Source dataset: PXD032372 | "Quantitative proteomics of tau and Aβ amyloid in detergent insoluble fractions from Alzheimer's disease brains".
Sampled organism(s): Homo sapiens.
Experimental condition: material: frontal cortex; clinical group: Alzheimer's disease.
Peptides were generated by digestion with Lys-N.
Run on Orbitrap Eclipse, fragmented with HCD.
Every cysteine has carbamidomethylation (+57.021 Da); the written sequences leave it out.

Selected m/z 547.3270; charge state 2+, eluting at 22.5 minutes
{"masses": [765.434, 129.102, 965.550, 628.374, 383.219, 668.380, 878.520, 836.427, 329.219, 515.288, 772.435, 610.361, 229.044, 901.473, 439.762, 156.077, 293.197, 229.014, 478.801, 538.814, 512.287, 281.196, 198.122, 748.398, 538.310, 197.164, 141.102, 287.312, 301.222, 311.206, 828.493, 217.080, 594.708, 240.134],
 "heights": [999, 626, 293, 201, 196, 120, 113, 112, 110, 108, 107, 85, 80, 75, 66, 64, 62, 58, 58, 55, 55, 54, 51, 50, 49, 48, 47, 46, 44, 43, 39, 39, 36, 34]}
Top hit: KSLPGVVTRH (99%)
Mods: none; Theoretical neutral mass: 1092.6404 Da; Mass error: -0.8 ppm; Bonds covered: 6 of 9; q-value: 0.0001; Protein match: Isocitrate dehydrogenase [NAD] subunit gamma, mitochondrial (IDH3G, P51553); Taxon: Homo sapiens; Measured neutral mass: 1092.639 Da; Order not shown by the fragments: G5-V6, V7-R9
Ion assignments: y1 156.077, b2-H2O 198.122, a3 301.222, b3-H2O 311.206, b3 329.219, y7^2+ 383.219, y8^2+ 439.762, y4 512.287, precursor-NH3^2+ 538.814, PGVVTR internal 610.361, y6 668.380, y7-NH3 748.398, y7 765.434, y8 878.520, y9 965.550